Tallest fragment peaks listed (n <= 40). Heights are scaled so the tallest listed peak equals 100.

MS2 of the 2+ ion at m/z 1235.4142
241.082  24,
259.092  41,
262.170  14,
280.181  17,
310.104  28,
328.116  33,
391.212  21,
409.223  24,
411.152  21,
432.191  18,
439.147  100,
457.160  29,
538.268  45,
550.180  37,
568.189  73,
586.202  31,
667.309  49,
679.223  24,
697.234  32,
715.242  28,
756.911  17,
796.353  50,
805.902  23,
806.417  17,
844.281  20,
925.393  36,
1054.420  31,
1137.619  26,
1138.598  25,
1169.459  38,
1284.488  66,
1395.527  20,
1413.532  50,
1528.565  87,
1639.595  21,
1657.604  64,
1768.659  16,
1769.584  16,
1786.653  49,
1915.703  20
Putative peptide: EES[+79.9663]EEEEDEDDEEEEEEEK[+4.0251]
ID confidence: very strong
Formula: C91H129[2H]4N20O58P; Matched intensity: 65%; Backbone bonds with an ion: 14 of 18; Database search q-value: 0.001; Source protein: Protein DEK (DEK, P35659); Residues: 30-48; Taxon: Homo sapiens; Precursor neutral mass: 2468.814 Da; Order not shown by the fragments: S3-E4, D11-E12, E18-K19
Annotation:
241.08  b2-H2O
259.09  b2
262.17  y2-H2O
280.18  y2
328.12  b3-H3PO4
391.21  y3-H2O
409.22  y3
457.16  b4-H3PO4
538.27  y4
586.20  b5-H3PO4
667.31  y5
715.24  b6-H3PO4
796.35  y6
844.28  b7-H3PO4
925.39  y7
1169.46  y9
1284.49  y10
1395.53  y11-H2O
1413.53  y11
1528.57  y12
1639.60  y13-H2O
1657.60  y13
1768.66  y14-H2O
1786.65  y14
1915.70  y15

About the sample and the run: In terms of species, the sample is from Homo sapiens. Experimental condition: strain: Jurkat (CD22BBz CAR clone) co-incubated with NALM6; material: cells; time: 15 min co-incubation; extract: phosphopeptides (TiO2 and Fe-NTA enrichment); fraction: high pH fraction 6. The peptides come from proteins digested with trypsin. Run on Q Exactive HF-X, fragmented with HCD.